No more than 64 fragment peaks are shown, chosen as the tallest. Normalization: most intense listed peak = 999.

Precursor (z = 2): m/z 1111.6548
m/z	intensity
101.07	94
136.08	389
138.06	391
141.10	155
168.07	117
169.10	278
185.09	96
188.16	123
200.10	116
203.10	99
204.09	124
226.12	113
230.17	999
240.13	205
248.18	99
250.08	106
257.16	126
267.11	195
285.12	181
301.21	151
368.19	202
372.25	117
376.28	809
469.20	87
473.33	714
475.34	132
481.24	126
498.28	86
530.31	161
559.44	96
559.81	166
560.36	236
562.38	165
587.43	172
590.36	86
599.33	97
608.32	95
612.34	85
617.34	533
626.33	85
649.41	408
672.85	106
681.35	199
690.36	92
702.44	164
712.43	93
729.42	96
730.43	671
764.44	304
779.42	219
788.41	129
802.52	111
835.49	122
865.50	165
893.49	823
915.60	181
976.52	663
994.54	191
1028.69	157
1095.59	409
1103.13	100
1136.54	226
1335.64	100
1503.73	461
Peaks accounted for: {"376.28": "y1 +K[TMT6plex]", "473.33": "y2 +P", "560.36": "y3 +S", "835.49": "y6 +AGF", "587.43": "b1 +[TMT6plex]-K[TMT6plex]", "802.52": "b3 +SQ", "915.60": "b4 +L", "1028.69": "b5 +I", "559.44": "a1", "1103.13": "prec-17^2", "200.10": "internal AAG", "101.07": "imm Q", "230.17": "whole tag"}
Interpretation: [TMT6plex]-K[TMT6plex]SQLIC[Carbamidomethyl]QAAGFSPK[TMT6plex], confident, 99%
Mods: a TMT 6/10/11-plex tag on the N-terminus, a TMT 6/10/11-plex tag on K1, carbamidomethylation on C6 and a TMT 6/10/11-plex tag on K14
Explained intensity: 27%
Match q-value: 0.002
Residues whose order the peaks leave open: S2-Q3, C6-A8, A9-F11

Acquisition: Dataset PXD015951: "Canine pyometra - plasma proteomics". Derived from Canis lupus familiaris. Experimental condition: material: blood plasma. Digestion: trypsin. The measurements were made on Q Exactive Plus.